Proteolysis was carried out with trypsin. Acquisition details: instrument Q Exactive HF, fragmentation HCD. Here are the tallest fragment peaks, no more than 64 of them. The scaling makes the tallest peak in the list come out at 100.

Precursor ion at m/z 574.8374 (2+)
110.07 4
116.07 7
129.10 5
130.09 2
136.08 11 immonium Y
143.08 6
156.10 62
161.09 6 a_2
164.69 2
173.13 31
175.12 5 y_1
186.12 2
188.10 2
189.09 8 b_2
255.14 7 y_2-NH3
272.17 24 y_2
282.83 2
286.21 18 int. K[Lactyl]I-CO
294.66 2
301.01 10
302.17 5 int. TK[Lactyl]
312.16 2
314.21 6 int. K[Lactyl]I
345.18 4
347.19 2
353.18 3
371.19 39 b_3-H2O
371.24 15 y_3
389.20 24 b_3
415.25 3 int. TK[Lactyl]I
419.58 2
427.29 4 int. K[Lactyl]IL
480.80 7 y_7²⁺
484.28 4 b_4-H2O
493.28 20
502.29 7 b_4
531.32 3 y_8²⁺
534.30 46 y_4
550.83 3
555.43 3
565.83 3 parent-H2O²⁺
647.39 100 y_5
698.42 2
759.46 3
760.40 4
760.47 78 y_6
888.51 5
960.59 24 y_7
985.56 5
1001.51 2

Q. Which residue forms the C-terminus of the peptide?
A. Arginine, written R.

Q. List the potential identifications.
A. STK[Lactyl]ILYVPR
Est. probability: 0.90

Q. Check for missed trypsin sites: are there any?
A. There are none.

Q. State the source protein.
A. Cytochrome c1, heme protein, mitochondrial (LOC113204004, A0A6J1S2D9, Frankliniella occidentalis), residues 297 to 305.